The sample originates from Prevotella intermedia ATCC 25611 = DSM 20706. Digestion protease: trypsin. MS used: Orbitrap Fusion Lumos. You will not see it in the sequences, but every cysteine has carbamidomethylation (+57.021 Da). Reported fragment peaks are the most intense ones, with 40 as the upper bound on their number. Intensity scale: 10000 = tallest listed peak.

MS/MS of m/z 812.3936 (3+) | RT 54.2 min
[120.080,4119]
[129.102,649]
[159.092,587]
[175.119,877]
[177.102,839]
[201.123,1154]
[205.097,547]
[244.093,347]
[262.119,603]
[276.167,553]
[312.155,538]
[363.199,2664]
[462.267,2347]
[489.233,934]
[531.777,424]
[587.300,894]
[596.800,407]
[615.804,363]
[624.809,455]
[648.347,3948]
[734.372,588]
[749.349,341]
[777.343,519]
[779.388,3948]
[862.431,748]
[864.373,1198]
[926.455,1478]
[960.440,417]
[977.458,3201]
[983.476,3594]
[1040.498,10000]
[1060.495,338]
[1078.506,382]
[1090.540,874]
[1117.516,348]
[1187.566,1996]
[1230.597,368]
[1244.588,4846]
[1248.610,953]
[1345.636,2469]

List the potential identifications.
1. ISEKEFQDLTGFGGFMWVSTR, probability 0.99

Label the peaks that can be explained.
{"immonium F": 120.080, "immonium W": 159.092, "y1+": 175.119, "int. GF-CO": 177.102, "b2+": 201.123, "int. GF": 205.097, "int. QD": 244.093, "int. GFG": 262.119, "y2+": 276.167, "b3-H2O+": 312.155, "y3+": 363.199, "y4+": 462.267, "b8++": 489.233, "b5+": 587.300, "b11-H2O++": 615.804, "b11++": 624.809, "y5+": 648.347, "b6+": 734.372, "y6+": 779.388, "b7+": 862.431, "y7+": 926.455, "b8+": 977.458, "y8+": 983.476, "y9+": 1040.498, "b9+": 1090.540, "y10+": 1187.566, "b11-H2O+": 1230.597, "y11+": 1244.588, "b11+": 1248.610, "y12+": 1345.636}

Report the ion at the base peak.
The ion y9+ gives the peak at m/z 1040.498; it corresponds to the last 9 residues (GGFMWVSTR), charge 1+.